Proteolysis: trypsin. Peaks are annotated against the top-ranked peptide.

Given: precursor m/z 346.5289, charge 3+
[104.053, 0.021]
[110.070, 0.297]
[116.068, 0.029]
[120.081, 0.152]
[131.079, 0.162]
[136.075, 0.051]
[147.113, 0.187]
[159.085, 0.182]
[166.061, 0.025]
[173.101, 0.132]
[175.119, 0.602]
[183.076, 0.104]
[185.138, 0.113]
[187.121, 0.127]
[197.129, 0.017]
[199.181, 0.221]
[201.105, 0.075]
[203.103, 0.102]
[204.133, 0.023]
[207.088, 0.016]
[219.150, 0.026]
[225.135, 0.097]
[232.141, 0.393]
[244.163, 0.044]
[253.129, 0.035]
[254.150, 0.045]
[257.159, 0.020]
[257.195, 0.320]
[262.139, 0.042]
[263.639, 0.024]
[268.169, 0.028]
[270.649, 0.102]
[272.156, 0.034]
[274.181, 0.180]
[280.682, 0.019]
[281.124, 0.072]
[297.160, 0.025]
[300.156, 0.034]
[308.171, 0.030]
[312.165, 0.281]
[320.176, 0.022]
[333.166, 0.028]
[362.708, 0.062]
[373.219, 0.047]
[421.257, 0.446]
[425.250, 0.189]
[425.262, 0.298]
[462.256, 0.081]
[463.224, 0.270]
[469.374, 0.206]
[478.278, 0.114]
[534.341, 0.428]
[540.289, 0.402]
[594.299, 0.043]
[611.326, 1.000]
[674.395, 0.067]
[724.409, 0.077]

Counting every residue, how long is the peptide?
Peptide length = 9 residues.

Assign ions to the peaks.
imm. H (110.070); y1 (175.119); b2-H2O (183.076); y4++ (270.649); y5-H2O++ (297.160); IAD internal (300.156); y6++ (362.708); y3 (425.262); y4 (540.289); y5-NH3 (594.299); y5 (611.326); y6 (724.409)

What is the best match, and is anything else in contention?
EALIADIHR
How sure: 0.99

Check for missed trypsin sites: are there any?
Missed cleavages: none.

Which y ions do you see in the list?
y1, y3, y4, y5 and y6.

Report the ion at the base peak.
Ion: y5. m/z: 611.326. Corresponds to the last 5 residues (ADIHR), charge 1+.

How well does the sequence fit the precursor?
The calculated m/z is 346.5295, so the error is -1.6 ppm.